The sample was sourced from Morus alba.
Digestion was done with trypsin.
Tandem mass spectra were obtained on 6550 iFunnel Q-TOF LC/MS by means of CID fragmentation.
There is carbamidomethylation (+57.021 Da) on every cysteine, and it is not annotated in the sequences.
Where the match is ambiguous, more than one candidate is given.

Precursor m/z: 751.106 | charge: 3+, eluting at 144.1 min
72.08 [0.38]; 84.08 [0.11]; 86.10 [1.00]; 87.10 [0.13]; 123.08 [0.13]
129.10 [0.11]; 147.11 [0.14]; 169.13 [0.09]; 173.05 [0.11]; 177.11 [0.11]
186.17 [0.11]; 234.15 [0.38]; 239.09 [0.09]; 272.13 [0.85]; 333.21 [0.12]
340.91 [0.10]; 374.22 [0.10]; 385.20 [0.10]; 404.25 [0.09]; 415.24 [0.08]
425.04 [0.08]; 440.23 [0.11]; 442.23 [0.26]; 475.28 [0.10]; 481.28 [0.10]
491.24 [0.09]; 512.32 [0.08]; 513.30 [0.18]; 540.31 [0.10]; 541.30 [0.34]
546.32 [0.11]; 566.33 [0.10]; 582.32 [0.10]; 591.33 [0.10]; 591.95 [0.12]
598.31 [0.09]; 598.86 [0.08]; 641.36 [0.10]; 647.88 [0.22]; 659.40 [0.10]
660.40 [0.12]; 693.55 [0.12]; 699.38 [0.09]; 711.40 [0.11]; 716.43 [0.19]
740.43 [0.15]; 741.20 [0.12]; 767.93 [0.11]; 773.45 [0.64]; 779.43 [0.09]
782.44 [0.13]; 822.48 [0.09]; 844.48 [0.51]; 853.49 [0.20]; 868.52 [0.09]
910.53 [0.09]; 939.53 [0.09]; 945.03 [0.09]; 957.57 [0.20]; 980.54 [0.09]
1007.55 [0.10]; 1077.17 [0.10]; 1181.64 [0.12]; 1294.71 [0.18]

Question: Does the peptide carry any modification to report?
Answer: No modification to report.

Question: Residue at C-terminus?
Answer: Lysine, i.e. K.

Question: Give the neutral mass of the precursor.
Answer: Multiplying (m/z − 1.00728) by 3 gives a neutral mass of 2250.296 Da.

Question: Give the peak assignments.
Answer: y1 (147.11); y2 (234.15); y4 (404.25); y5 (475.28); y6 (546.32); y7 (659.40); y8 (716.43); y9 (773.45); y10 (844.48); y11 (957.57); b3 (272.13); b5 (442.23); b6 (541.30); b7 (598.31); b8 (711.40); b9 (782.44); b10 (853.49); b14 (1181.64); b15 (1294.71); y1-H2O (129.10); b12-H2O (1007.55); imm. V (72.08); imm. K-NH3 (84.08); imm. L/I (86.10)

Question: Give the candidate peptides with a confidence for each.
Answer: DGVIGVGIAATAVGLIAGGIAAAVSK
Confidence in the match: secure, 99%

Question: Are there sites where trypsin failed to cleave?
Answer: None present.